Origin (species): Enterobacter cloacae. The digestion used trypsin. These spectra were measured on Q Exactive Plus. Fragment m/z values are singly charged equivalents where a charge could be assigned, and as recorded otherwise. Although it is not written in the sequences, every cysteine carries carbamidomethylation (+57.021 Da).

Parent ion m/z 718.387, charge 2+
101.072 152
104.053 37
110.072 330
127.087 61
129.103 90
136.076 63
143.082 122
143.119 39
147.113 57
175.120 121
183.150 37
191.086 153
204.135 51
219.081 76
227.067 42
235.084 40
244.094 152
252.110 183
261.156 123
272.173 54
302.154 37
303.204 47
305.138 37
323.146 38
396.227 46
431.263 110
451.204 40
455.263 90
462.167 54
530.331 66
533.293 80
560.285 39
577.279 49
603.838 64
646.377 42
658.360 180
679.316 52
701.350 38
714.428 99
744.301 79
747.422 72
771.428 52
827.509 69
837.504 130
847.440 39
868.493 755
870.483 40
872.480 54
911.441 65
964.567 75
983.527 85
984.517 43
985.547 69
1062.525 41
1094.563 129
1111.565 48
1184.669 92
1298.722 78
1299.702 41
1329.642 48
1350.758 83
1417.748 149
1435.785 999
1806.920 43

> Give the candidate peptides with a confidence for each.
HNAQLDVQVGIGGK - 0.99

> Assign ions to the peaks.
immonium Q = 101.072; immonium H = 110.072; y(1)-H2O = 129.103; y(1) = 147.113; y(2) = 204.135; b(2)-NH3 = 235.084; b(2) = 252.110; y(3) = 261.156; b(3)-H2O = 305.138; b(3) = 323.146; y(5) = 431.263; b(4) = 451.204; y(6) = 530.331; b(6) = 679.316; y(9) = 872.480; b(10) = 1062.525; y(12) = 1184.669; y(13) = 1298.722

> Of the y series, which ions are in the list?
y1, y2, y3, y5, y6, y9, y12 and y13.

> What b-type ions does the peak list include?
b2, b3, b4, b6 and b10.